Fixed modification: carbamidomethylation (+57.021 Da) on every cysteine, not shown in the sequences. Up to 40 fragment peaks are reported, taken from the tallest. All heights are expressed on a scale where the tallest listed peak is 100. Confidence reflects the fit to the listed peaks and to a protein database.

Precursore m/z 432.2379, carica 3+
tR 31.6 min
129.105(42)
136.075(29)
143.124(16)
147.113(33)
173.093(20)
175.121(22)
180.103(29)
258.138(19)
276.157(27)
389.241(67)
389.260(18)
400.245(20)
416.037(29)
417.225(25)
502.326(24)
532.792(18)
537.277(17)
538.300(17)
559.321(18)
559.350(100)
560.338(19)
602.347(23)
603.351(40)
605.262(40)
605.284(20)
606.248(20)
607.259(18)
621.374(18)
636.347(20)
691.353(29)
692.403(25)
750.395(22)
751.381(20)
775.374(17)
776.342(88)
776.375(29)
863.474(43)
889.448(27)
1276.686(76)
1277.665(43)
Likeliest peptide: QLEHDIGIIEK - 0.99
Modifications: none
Molecular formula: C57H95N15O19
Precursor mass error: -0.8 ppm
Intensity explained: 26%
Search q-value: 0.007
Assignments: {"y1": 147.113, "y2": 276.157, "y3": 389.241, "y4": 502.326, "y5": 559.350, "b5-NH3": 606.248, "b7-H2O": 775.374, "b8-NH3": 889.448}

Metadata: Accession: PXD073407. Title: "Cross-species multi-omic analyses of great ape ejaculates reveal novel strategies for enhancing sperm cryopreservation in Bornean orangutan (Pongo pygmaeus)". The study's record names Pan troglodytes and Pongo pygmaeus. Sample conditions: material: sperm cells. For digestion, trypsin was used. Data acquired on Orbitrap Fusion.